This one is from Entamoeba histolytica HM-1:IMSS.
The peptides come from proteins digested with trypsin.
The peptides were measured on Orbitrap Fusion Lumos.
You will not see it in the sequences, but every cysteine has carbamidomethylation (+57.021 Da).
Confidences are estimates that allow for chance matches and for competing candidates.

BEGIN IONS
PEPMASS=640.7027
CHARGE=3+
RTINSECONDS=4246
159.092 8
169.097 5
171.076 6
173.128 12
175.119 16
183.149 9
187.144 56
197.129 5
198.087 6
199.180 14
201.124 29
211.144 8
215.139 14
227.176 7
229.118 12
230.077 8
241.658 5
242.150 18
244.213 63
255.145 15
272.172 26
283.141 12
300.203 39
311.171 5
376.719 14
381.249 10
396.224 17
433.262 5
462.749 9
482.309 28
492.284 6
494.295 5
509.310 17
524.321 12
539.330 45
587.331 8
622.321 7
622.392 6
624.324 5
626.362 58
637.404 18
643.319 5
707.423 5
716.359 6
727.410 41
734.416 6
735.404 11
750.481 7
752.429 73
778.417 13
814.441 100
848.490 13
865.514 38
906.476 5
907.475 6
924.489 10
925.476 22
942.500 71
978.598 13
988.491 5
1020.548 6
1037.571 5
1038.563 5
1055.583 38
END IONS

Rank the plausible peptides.
DLKPANLLLQSTSGPLPR (very strong)

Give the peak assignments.
169.097 internal-PA
175.119 y1
183.149 internal-PL-CO
199.180 internal-LL-CO
201.124 a2
211.144 internal-PL
227.176 internal-LL
229.118 b2
241.658 y4++
242.150 internal-LQ
255.145 y2-NH3
272.172 y2
283.141 internal-PAN
311.171 b6-H2O++
376.719 b7++
396.224 internal-PANL
433.262 b8++
462.749 y9-H2O++
482.309 y4
509.310 internal-PANLL
539.330 y5
622.321 b6-NH3
622.392 internal-PANLLL
626.362 y6
727.410 y7
734.416 b7-H2O
735.404 b7-NH3
752.429 b7
814.441 y8
848.490 b8-NH3
865.514 b8
924.489 y9-H2O
925.476 y9-NH3
942.500 y9
978.598 b9
1037.571 y10-H2O
1038.563 y10-NH3
1055.583 y10